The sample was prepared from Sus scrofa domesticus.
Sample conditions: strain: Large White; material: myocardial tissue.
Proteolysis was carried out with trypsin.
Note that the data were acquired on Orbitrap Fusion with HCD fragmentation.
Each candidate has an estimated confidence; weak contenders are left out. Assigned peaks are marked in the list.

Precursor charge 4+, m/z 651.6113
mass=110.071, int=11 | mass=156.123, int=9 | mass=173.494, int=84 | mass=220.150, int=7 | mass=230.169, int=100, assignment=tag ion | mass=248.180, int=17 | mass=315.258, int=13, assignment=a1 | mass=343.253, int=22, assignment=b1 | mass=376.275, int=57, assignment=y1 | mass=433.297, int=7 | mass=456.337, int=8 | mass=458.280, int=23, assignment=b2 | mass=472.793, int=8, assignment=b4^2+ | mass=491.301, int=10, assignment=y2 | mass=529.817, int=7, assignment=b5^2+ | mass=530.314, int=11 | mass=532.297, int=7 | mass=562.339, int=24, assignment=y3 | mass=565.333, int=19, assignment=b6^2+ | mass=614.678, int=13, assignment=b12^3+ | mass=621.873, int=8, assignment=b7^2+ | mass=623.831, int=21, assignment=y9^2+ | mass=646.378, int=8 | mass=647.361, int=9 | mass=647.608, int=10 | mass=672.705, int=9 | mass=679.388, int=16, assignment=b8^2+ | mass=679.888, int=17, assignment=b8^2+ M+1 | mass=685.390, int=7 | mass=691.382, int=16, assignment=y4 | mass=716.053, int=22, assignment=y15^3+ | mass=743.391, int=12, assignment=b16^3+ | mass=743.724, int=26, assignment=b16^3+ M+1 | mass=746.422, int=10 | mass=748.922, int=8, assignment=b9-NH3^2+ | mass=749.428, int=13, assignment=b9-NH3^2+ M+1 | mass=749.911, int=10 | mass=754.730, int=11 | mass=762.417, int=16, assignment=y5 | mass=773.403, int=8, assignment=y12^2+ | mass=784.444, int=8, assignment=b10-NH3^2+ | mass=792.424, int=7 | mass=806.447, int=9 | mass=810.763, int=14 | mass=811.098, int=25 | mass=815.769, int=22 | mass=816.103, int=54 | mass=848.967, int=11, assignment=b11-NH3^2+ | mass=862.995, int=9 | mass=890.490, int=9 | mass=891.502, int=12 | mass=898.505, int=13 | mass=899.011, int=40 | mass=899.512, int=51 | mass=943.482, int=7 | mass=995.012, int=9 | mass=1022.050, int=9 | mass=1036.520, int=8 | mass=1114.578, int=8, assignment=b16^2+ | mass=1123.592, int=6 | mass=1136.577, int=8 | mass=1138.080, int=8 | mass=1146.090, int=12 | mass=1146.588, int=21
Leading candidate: [+229.1629]-LDK[+229.1629]ENALDRAEQAEADK[+229.1629] - about even or [+229.1629]-LDK[+229.1629]ENAIDRAEQAEADK[+229.1629] - about even
Leucine and isoleucine cannot be told apart here.